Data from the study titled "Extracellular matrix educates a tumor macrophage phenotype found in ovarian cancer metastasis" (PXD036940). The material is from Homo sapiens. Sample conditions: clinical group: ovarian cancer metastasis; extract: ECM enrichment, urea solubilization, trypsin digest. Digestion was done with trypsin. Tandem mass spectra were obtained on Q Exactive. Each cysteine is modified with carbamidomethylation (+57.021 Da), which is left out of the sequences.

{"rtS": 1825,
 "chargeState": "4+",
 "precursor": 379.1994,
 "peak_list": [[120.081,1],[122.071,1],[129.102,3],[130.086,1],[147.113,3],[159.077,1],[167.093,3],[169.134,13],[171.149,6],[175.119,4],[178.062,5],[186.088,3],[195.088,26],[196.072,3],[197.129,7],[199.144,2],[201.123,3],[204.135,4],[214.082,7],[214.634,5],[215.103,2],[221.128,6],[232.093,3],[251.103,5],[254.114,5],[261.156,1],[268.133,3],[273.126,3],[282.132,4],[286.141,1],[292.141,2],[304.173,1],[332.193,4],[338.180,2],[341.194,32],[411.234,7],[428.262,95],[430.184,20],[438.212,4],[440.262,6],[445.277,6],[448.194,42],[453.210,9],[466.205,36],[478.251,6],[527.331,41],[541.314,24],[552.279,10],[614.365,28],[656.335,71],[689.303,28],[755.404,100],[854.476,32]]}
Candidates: {"GHPSSPPVVDTVHGK": 0.99}
Mods: none
Theoretical neutral mass: 1512.7685 Da
Cleavages seen: 12 of 14
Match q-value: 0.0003
Observed mass: 1512.768 Da
Residues the ladder does not order: G1-H2
Assignments: y1 (147.113), y2 (204.135), y3 (341.194), y4 (440.262), y5 (541.314), y6 (656.335), y7 (755.404), y8 (854.476), b2 (195.088), b3 (292.141), b5 (466.205), b6++ (282.132), y1-H2O (129.102), y1-NH3 (130.086), b5-H2O (448.194), b6-H2O++ (273.126), a2 (167.093), a5 (438.212), int PV-CO (169.134), int VV-CO (171.149), int PV (197.129), int VV (199.144), int TV (201.123), int VD (215.103), int TVH (338.180), int DTVH (453.210)